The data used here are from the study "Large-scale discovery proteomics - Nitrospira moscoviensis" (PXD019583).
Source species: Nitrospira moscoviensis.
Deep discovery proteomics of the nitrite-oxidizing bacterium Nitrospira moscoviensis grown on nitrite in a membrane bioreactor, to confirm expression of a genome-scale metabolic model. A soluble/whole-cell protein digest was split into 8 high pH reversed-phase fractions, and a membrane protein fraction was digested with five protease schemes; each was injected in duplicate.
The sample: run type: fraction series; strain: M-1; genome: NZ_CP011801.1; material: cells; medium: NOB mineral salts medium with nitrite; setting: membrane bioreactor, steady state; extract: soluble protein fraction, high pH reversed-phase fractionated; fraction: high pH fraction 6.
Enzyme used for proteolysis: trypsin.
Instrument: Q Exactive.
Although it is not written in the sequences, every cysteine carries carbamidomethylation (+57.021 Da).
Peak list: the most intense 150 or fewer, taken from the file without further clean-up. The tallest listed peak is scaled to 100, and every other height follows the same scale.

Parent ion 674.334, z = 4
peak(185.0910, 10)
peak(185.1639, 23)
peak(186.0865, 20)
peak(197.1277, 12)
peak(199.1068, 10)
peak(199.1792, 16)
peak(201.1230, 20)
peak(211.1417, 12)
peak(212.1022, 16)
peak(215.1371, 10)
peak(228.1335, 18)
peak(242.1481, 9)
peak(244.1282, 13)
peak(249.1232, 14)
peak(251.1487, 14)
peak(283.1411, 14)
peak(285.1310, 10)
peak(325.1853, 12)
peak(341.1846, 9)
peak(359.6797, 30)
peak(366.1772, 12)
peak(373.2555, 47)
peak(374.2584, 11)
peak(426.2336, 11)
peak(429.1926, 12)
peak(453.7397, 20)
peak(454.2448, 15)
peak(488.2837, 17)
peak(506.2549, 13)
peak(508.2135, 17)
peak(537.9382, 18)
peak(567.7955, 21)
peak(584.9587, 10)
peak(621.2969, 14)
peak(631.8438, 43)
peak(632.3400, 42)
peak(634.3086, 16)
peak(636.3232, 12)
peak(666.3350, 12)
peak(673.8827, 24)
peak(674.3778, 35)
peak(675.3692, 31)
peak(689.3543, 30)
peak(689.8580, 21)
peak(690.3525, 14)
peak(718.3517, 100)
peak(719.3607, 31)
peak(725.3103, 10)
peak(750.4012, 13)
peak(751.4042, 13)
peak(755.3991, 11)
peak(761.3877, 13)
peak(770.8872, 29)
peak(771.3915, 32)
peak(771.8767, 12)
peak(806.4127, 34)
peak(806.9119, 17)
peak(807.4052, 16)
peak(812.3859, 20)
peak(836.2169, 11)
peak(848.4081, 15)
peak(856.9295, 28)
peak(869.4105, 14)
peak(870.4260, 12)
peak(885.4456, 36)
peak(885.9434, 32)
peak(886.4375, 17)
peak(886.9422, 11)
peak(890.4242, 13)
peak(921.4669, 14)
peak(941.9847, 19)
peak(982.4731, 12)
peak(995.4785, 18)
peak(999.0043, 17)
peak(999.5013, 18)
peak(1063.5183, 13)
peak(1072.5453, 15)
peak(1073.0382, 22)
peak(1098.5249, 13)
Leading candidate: NADLHFNLGTAYDKLDRFDDVVR
Probability correct: 0.99
Mods: none | Intensity explained: 47% | Bond coverage: 14 of 22 | Species: Nitrospira moscoviensis | Neutral mass: 2693.307 Da
Peak labels: [(373.2555, "y3"), (631.8438, "y10^2"), (632.3400, "y10^2 13C"), (885.4456, "y15^2"), (806.4127, "y13^2"), (771.3915, "y12^2 13C"), (885.9434, "y15^2 13C"), (689.3543, "y11^2"), (770.8872, "y12^2"), (856.9295, "y14^2"), (1073.0382, "y18^2 13C"), (689.8580, "y11^2 13C"), (567.7955, "y9^2"), (453.7397, "y7^2"), (186.0865, "b2"), (941.9847, "y16^2"), (999.5013, "y17^2 13C"), (537.9382, "y13^3"), (806.9119, "y13^2 13C"), (999.0043, "y17^2"), (488.2837, "y4"), (886.4375, "y15^2 13C2"), (454.2448, "y7^2 13C"), (848.4081, "y14-NH3^2"), (1072.5453, "y18^2"), (1063.5183, "y18-H2O^2"), (366.1772, "DLH internal"), (666.3350, "y17^3"), (982.4731, "b9"), (771.8767, "b14-H2O^2"), (886.9422, "y15^2 13C3"), (374.2584, "y3 13C")]